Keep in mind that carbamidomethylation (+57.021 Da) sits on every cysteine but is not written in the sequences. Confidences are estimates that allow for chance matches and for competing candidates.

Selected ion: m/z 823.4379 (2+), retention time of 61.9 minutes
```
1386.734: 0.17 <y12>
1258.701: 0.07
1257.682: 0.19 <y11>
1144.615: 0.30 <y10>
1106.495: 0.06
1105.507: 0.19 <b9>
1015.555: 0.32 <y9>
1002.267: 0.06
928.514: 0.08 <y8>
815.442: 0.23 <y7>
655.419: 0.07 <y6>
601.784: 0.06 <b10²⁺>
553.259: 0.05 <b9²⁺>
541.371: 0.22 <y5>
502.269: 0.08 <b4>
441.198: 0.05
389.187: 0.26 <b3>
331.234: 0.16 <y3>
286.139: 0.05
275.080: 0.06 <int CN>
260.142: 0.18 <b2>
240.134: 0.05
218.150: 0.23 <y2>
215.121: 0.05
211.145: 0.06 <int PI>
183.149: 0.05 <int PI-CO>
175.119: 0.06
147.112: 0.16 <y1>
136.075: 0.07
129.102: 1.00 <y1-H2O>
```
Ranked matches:
- MKELESLCNPIIAK [50%]
- MKELESICNPIIAK [50%]
The sequence fits with Ile and with Leu.
Measured neutral mass: 1644.861 Da

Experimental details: organism=Solanum lycopersicum. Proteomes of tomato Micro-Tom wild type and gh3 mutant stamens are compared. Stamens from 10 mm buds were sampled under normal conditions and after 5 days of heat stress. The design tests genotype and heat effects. Conditions of this sample: strain: Micro-Tom; material: stamens from 10 mm floral buds. enzyme=trypsin. MS/MS acquired on Q Exactive.